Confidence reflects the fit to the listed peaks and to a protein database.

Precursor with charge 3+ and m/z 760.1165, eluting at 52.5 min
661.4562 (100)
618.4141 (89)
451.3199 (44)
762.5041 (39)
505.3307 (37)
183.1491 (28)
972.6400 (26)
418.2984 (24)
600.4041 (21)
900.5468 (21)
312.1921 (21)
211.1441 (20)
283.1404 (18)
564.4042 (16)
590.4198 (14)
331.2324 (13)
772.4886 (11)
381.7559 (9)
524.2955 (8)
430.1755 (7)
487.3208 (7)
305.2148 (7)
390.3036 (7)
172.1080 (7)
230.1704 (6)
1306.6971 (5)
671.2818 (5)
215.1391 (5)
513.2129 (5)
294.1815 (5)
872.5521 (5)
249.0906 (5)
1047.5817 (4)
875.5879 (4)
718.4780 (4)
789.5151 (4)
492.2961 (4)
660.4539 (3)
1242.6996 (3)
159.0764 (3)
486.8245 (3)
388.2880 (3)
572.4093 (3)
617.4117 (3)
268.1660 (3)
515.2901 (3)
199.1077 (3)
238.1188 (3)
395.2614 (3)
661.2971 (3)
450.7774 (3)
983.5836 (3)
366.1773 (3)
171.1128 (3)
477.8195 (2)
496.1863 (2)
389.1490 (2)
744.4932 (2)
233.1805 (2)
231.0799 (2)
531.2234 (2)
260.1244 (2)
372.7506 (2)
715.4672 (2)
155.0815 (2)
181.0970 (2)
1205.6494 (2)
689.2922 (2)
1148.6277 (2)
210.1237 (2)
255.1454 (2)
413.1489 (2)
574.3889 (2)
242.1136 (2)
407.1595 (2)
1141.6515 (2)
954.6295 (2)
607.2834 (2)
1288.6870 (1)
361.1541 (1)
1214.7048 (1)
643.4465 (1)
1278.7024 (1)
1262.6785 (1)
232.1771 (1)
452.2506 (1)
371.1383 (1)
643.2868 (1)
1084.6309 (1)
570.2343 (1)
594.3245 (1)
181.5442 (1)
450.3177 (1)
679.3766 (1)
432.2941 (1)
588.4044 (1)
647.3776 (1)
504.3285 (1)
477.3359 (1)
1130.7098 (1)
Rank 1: [TMTpro]-ISLPGQM[Oxidation]TGTPITPLK[TMTpro]
Confidence in the match: 99%
PTMs: a TMTpro tag on the N-terminus, oxidation on M7 and a TMTpro tag on K16; Chemical formula: C90[13C]14H178N20[15N]4O29S; Precursor error: +0.6 ppm; Explained intensity: 86%; Cleavages seen: 15 of 15; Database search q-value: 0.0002; Source protein: Golgi reassembly-stacking protein 2 (Gorasp2, Q99JX3); Protein's organism: Mus musculus; Residues whose order the peaks leave open: none
Labelled peaks: 155.0815 = internal PG, 159.0764 = internal TG, 171.1128 = internal TP-CO, 181.0970 = internal TP-H2O, 183.1491 = internal LP-CO, 199.1077 = internal TP, 211.1441 = internal LP, 215.1391 = internal IT, 231.0799 = internal M[Oxidation]T-H2O, 242.1136 = internal TGT-H2O, 249.0906 = internal M[Oxidation]T, 260.1244 = internal TGT, 268.1660 = internal LPG, 283.1404 = internal PGQ, 294.1815 = internal TPI-H2O, 305.2148 = tag ion, 312.1921 = internal TPI, 331.2324 = y3 2+, 372.7506 = y4-H2O 2+, 381.7559 = y4 2+, 390.3036 = a1, 407.1595 = internal M[Oxidation]TGT, 418.2984 = b1, 430.1755 = internal PGQM[Oxidation], 451.3199 = y1, 477.3359 = a2, 477.8195 = y6-H2O 2+, 486.8245 = y6 2+, 487.3208 = b2-H2O, 505.3307 = b2, 531.2234 = internal PGQM[Oxidation]T, 564.4042 = y2, 590.4198 = a3, 600.4041 = b3-H2O, 618.4141 = b3, 643.4465 = y3-H2O, 661.4562 = y3, 715.4672 = b4, 744.4932 = y4-H2O, 762.5041 = y4, 772.4886 = b5, 872.5521 = a6, 875.5879 = y5, 900.5468 = b6, 954.6295 = y6-H2O, 972.6400 = y6, 983.5836 = b7-CH4SO, 1047.5817 = b7, 1084.6309 = b8-CH4SO, 1130.7098 = y8, 1141.6515 = b9-CH4SO, 1148.6277 = b8, 1205.6494 = b9, 1242.6996 = b10-CH4SO, 1278.7024 = a10, 1288.6870 = b10-H2O, 1306.6971 = b10

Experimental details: The sample was sourced from Mus musculus. Cryopulverized cerebellum lysed by sonication, DTT/CAA, SP3 cleanup and on-bead Trypsin/LysC digestion; TMTpro labeling and high pH reverse phase fractionation; EASY-nLC 1200, 50 cm EASY-Spray column, Orbitrap Eclipse with MS2, SPS-MS3 or RTS-MS3 acquisition. Digestion was done with trypsin. The spectra come from Orbitrap Eclipse, and fragmentation was by HCD.